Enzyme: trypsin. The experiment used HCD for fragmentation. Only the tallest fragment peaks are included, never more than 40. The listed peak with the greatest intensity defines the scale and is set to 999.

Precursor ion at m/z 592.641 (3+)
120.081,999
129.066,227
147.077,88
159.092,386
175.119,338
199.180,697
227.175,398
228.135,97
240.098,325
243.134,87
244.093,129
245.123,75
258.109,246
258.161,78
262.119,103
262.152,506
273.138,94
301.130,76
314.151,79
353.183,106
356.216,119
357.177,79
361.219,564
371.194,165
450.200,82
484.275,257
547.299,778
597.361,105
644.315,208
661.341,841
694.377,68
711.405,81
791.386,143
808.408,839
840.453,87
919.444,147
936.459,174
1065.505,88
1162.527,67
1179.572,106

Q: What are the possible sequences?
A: LLEQLNEQFNWVSR
Assignment confidence: near certain, 99%
Also possible: none

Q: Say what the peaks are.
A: 120.081 is Imm-F, 661.341 is y5, 808.408 is y6, 547.299 is y4, 199.180 is a2, 361.219 is y3, 262.152 is y2, 227.175 is b2, 159.092 is Imm-W, 175.119 is y1, 240.098 is int. EQ-H2O, 484.275 is b4, 258.109 is int. EQ, 644.315 is y5-NH3, 936.459 is y7, 371.194 is int. LEQ, 919.444 is y7-NH3, 791.386 is y6-NH3, 244.093 is int. NE, 356.216 is b3, 353.183 is int. LEQ-H2O, 597.361 is b5, 262.119 is int. FN, 228.135 is int. LN, 1065.505 is y8, 840.453 is b7, 243.134 is int. LE, 711.405 is b6, 357.177 is int. LNE, 301.130 is int. NW, 245.123 is y2-NH3, 694.377 is b6-NH3, 1162.527 is y9-NH3